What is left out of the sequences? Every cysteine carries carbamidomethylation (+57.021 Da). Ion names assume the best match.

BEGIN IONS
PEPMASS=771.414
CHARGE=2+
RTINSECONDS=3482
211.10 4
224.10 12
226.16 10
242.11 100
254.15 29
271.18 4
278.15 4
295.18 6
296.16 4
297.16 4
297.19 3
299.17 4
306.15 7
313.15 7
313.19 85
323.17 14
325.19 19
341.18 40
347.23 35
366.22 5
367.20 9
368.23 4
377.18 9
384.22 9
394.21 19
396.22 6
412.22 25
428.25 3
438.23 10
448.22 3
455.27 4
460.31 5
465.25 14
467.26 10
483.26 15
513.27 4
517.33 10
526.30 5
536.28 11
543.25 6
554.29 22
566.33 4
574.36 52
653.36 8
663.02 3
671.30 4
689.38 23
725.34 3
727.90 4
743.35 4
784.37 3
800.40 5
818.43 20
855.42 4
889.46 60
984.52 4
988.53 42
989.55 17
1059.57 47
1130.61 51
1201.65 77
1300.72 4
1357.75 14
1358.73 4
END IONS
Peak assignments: 347.23 y2+; 460.31 y3+; 517.33 y4+; 574.36 y5+; 689.38 y6+; 818.43 y7+; 889.46 y8+; 988.53 y9+; 1059.57 y10+; 1130.61 y11+; 1201.65 y12+; 1300.72 y13+; 727.90 y15++; 242.11 b3+; 341.18 b4+; 412.22 b5+; 483.26 b6+; 554.29 b7+; 653.36 b8+; 224.10 b3-H2O+; 323.17 b4-H2O+; 394.21 b5-H2O+; 465.25 b6-H2O+; 536.28 b7-H2O+; 313.19 a4+; 384.22 a5+; 455.27 a6+; 526.30 a7+; 254.15 internal-PGV; 299.17 internal-GVAA; 325.19 internal-PGVA; 396.22 internal-PGVAA; 428.25 internal-GGLK(lac); 467.26 internal-PGVAAA
Best hit: SPGVAAAVAEDGGLK(lac)K
ID confidence: 85%
Modifications: lactylation on K15
Calculated mass: 1540.8097 Da
Bond coverage: 13 of 15
Source protein: DCN1-like protein 5 (DCUN1D5, Q9BTE7)
Location: 9-24
Taxon: Homo sapiens
Neutral mass: 1540.813 Da

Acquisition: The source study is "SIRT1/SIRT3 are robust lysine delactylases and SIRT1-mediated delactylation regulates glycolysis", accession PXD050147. Material from Homo sapiens was analysed. Sample conditions: strain: HepG2; material: cells; health: hepatoblastoma; genotype: wild type; extract: lysine lactylation peptide enrichment (pan anti-Kla). Digestion enzyme: trypsin. Instrument = Q Exactive HF; fragmentation = HCD.